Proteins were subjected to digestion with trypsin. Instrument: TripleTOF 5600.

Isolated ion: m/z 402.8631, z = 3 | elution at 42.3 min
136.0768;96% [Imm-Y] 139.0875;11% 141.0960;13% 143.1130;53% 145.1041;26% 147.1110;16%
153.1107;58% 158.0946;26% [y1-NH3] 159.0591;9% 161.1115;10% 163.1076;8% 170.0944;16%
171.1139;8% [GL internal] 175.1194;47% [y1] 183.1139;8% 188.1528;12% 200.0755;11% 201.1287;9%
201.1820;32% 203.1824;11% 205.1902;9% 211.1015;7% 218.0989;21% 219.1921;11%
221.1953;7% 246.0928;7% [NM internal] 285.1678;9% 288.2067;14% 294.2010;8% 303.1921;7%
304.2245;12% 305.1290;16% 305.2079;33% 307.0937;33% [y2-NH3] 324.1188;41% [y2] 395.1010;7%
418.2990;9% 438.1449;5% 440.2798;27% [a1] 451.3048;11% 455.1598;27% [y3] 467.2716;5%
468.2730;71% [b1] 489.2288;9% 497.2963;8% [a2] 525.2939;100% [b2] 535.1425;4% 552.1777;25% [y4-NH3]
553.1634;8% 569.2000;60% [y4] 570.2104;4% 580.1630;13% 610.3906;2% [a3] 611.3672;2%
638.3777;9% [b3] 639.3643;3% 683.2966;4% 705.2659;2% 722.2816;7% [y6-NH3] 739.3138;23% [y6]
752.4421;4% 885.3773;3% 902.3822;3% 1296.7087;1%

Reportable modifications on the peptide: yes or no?
Yes, it carries an iTRAQ 8-plex tag on the N-terminus and methylthio (MMTS) blocking on C6.

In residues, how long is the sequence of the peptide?
It contains 7 residues.

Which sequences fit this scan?
[+304.2054]-YGLNMC[+45.9877]R
Assignment confidence: confident, 99%

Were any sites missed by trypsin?
No, none.

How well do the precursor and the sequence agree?
The calculated m/z is 402.8627, so the error is +1.0 ppm.

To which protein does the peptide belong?
Small ribosomal subunit protein uS14 (RPS29, P62273), residues 34 to 40.

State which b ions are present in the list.
b1, b2 and b3.